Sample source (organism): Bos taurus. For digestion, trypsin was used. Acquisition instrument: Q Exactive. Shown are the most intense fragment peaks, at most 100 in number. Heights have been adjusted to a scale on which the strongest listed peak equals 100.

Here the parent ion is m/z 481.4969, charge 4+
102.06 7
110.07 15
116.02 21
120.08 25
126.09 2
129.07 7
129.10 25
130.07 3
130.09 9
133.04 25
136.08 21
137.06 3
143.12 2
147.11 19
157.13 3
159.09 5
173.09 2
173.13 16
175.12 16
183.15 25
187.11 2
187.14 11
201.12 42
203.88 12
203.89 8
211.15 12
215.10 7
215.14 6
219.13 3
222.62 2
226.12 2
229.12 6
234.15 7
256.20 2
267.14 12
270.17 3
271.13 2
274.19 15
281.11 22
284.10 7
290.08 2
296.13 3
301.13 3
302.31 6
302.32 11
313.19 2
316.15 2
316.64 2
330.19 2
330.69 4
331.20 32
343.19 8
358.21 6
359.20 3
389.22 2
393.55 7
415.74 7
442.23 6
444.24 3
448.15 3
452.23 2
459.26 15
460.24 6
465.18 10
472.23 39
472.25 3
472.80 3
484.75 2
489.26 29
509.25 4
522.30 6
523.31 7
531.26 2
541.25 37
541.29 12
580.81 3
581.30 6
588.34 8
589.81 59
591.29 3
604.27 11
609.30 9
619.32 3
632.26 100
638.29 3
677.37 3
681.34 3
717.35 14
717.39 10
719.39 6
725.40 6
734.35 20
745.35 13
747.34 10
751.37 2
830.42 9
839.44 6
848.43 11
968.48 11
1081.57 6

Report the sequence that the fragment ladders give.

For the precursor at m/z 481.4969 in charge state 4+, the neutral mass is 1921.958 Da.

y ladder (C-terminus first), start = water + proton (19.018):
y1 147.11: +128.09 = K
y2 234.15: +87.04 = S
y3 331.20: +97.05 = P
y4 460.24: +129.04 = E
y5 588.34: +128.10 = K
y6 725.40: +137.06 = H
y7 839.44: +114.04 = N
y8 968.48: +129.04 = E
y9 1081.57: +113.09 = L/I
From: last y ion; to: whole peptide (MH+); difference: 841.40 = a gap, left open

With a proton (1.007) as the starting point, the b ladder from the N-terminus reads:
b2 343.19: +342.18 = maybe R + W; order not shown
b3 472.23: +129.04 = E
b4 632.26: +160.03 = C(+57.02)
b5 745.35: +113.09 = L/I

The complement of y 1081.57 lies 97.05 from b 745.35: P

Combined: {342.18}EC(+57.02)LPLENHKEPSK. These steps give only the mass of each gap. L stands for leucine or isoleucine, which have the same mass.

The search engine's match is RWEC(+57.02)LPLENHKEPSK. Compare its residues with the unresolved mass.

RW weighs 342.180, for the gap of 342.18.
The whole peptide comes to 1921.947 Da, against 1921.958 measured.

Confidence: confident, 99%
Peak labels: 102.06 [imm E]; 110.07 [imm H]; 129.10 [y1-H2O]; 130.09 [y1-NH3]; 133.04 [imm C(cam)]; 147.11 [y1]; 159.09 [imm W]; 234.15 [y2]; 313.19 [y3-H2O]; 316.64 [b4 2+]; 331.20 [y3]; 343.19 [b2]; 393.55 [y10 3+]; 442.23 [y4-H2O]; 444.24 [a3]; 460.24 [y4]; 472.23 [b3]; 484.75 [y8 2+]; 509.25 [internal-ENHK]; 541.29 [y9 2+]; 580.81 [y10-H2O 2+]; 581.30 [y10-NH3 2+]; 588.34 [y5]; 589.81 [y10 2+]; 591.29 [internal-PLENH]; 604.27 [a4]; 632.26 [b4]; 717.35 [a5]; 719.39 [internal-PLENHK]; 725.40 [y6]; 745.35 [b5]; 839.44 [y7]; 968.48 [y8]; 1081.57 [y9]